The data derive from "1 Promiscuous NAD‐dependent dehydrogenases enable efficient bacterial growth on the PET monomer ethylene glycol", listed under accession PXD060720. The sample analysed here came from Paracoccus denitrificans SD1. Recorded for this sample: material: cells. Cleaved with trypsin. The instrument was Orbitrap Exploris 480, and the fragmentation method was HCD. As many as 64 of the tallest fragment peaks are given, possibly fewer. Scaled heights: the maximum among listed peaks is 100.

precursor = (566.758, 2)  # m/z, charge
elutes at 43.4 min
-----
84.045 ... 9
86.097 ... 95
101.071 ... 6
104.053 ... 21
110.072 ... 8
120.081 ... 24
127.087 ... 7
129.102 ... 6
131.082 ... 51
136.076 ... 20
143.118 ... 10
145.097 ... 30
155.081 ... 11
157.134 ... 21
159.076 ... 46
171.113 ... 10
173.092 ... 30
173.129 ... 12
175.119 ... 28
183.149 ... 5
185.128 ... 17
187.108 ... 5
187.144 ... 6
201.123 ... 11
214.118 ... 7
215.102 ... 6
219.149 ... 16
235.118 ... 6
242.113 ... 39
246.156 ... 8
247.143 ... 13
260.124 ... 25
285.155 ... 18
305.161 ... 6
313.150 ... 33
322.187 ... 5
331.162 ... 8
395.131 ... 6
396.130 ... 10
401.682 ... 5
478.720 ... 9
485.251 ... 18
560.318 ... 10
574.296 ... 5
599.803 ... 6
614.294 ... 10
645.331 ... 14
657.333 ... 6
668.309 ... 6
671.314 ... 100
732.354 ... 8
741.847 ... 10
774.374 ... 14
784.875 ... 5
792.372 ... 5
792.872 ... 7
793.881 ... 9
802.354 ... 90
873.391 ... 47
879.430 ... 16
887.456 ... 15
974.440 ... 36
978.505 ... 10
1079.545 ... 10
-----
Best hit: SATAMGEYFR (very strong, 99%)
Elemental formula: C49H73N13O16S
Intensity explained: 60%
Cleavages seen: 8 of 9
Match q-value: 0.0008
Protein: ATP synthase subunit alpha (atpA, A1B8N8)
Peaks accounted for: 671.31 -> y(5), 802.35 -> y(6), 131.08 -> a(2), 873.39 -> y(7), 159.08 -> b(2), 242.11 -> b(3)-H2O, 974.44 -> y(8), 313.15 -> b(4)-H2O, 145.10 -> int(AT-CO), 173.09 -> int(AT), 175.12 -> y(1), 260.12 -> b(3), 120.08 -> imm. F, 104.05 -> imm. M, 136.08 -> imm. Y, 485.25 -> y(3), 155.08 -> int(AT-H2O), 614.29 -> y(4), 84.05 -> imm. E-H2O, 478.72 -> y(8)-H2O++, 331.16 -> b(4), 305.16 -> y(2)-NH3, 401.68 -> y(6)++, 322.19 -> y(2)